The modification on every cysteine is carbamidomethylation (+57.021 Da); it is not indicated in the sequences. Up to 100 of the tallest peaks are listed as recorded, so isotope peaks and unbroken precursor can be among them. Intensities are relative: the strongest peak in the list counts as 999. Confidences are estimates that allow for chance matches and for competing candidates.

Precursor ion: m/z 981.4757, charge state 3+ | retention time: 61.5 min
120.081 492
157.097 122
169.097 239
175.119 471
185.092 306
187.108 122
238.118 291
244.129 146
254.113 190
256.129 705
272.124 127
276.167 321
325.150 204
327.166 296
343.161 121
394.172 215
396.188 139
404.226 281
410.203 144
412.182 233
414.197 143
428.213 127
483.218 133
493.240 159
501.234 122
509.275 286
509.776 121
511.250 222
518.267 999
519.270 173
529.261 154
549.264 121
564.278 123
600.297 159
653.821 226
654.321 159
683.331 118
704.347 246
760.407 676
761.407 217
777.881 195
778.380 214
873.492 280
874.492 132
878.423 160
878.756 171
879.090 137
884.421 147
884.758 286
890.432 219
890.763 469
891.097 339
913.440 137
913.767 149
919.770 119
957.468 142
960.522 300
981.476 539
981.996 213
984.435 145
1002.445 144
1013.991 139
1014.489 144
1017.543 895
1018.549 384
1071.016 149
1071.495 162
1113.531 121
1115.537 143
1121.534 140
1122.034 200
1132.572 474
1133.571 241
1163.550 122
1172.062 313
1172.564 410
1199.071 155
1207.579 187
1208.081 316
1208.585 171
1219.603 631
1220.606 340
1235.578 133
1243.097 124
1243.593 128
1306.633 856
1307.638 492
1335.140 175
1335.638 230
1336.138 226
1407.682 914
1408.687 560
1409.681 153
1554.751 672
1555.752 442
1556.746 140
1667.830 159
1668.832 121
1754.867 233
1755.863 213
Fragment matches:
ion	m/z
imm F	120.08
internal SP-CO	157.10
b2-H2O	169.10
y1	175.12
internal SP	185.09
b2	187.11
internal AAT	244.13
internal SSP-H2O	254.11
b3-H2O	256.13
internal SSP	272.12
y2	276.17
internal PSAA	327.17
internal SPSA	343.16
y3	404.23
internal PSAAT	428.21
y8(2+)	509.28
y8(2+) isotope	509.78
b6-H2O	511.25
y4	518.27
y4 isotope	519.27
b6	529.26
b7	600.30
y11(2+)	653.82
y11(2+) isotope	654.32
b8-H2O	683.33
y12(2+)	704.35
y5	760.41
y5 isotope	761.41
y13(2+)	777.88
y13(2+) isotope	778.38
y6	873.49
y6 isotope	874.49
y25(3+)	890.43
y25(3+) isotope	890.76
y25(3+) 2nd isotope	891.10
y7	960.52
prec(3+)	981.48
y18(2+)	1013.99
y18(2+) isotope	1014.49
y8	1017.54
y8 isotope	1018.55
y19(2+)	1071.02
y9-NH3	1115.54
y20(2+)	1121.53
y20(2+) isotope	1122.03
y9	1132.57
y9 isotope	1133.57
y21-NH3(2+)	1163.55
y21(2+)	1172.06
y21(2+) isotope	1172.56
y22-NH3(2+)	1199.07
y22(2+)	1207.58
y22(2+) isotope	1208.08
y22(2+) 2nd isotope	1208.59
y10	1219.60
y10 isotope	1220.61
y23(2+)	1243.10
y23(2+) isotope	1243.59
y11	1306.63
y11 isotope	1307.64
y25(2+)	1335.14
y25(2+) isotope	1335.64
y25(2+) 2nd isotope	1336.14
y12	1407.68
y12 isotope	1408.69
y12 2nd isotope	1409.68
y13	1554.75
y13 isotope	1555.75
y13 2nd isotope	1556.75
y14	1667.83
y14 isotope	1668.83
y15	1754.87
y15 isotope	1755.86
Ranking:
1. VSSPSAATTNNSASLFTSSDGSLK(gg)NQTR 0.99
Modifications: a diglycine remnant of ubiquitin on K24 | Mass error: +1.3 ppm | Share of listed intensity explained: 83% | Bond coverage: 23 of 27 | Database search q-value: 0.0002 | Protein: Actin cytoskeleton-regulatory complex protein SLA1 (A0A0F7SSB7) | Residues: 709-736 | Taxon: Phaffia rhodozyma | Measured neutral mass: 2941.405 Da

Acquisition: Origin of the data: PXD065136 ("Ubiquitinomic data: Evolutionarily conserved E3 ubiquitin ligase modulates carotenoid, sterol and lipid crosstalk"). Derived from Phaffia rhodozyma. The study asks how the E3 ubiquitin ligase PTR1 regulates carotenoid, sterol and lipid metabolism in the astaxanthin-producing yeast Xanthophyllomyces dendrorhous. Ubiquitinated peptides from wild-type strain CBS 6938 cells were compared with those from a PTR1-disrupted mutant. Sample conditions: strain: CBS 6938; genotype: wild type; material: cells; time: 12 h culture; extract: K-ε-GG ubiquitin remnant peptide enrichment. Proteins were proteolysed with trypsin. Spectra were acquired by HCD fragmentation; the instrument was Q Exactive HF-X.